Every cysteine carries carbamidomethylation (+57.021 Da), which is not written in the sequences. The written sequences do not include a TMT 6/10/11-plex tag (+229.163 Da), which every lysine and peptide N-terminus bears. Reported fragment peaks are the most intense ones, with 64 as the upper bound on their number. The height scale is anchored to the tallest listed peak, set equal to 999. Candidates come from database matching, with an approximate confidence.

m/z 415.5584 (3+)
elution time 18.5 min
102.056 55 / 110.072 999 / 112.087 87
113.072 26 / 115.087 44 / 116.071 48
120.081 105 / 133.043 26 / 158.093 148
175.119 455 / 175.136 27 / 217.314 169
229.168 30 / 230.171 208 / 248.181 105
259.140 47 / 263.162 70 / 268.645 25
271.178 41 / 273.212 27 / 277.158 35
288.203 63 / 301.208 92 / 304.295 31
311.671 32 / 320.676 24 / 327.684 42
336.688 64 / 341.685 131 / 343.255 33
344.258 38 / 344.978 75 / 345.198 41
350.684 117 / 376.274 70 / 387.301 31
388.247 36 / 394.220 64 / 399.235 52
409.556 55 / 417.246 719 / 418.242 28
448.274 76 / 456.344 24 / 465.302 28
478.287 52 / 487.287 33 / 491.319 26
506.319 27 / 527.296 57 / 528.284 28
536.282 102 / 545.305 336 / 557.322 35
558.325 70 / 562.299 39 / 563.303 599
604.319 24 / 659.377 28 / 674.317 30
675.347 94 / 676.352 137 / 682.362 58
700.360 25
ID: AFDHEQLR, almost certain, 98%
Mods: only the fixed ones
Molecular formula: C52[13C]4H86N15[15N]O16
Theoretical neutral mass: 1243.6512 Da
Precursor error: +1.7 ppm
Intensity explained: 58%
Bond coverage: 6 of 7
Neutral mass: 1243.653 Da
Stretches of unproven order: E5-Q6
Peak identities: imm(E) at 102.056, imm(H) at 110.072, imm(R-NH3) at 112.087, imm(F) at 120.081, y1-NH3 at 158.093, y1 at 175.119, whole tag at 230.171, y2-NH3 at 271.178, a1 at 273.212, y2 at 288.203, b1 at 301.208, y5(2+) at 341.685, b4(2+) at 350.684, y3-NH3 at 399.235, prec-H2O(3+) at 409.556, b2 at 448.274, y4-H2O at 527.296, y4 at 545.305, b3 at 563.303, y5 at 682.362, b4 at 700.360

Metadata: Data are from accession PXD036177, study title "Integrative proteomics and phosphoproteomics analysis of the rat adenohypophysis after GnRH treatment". The sample was obtained from Rattus norvegicus. Sample details: material: adenohypophysis; multiplexed conditions: negative control and GnRH (gonadorelin) treated. The peptides come from proteins digested with trypsin. These are HCD spectra acquired on Q Exactive HF.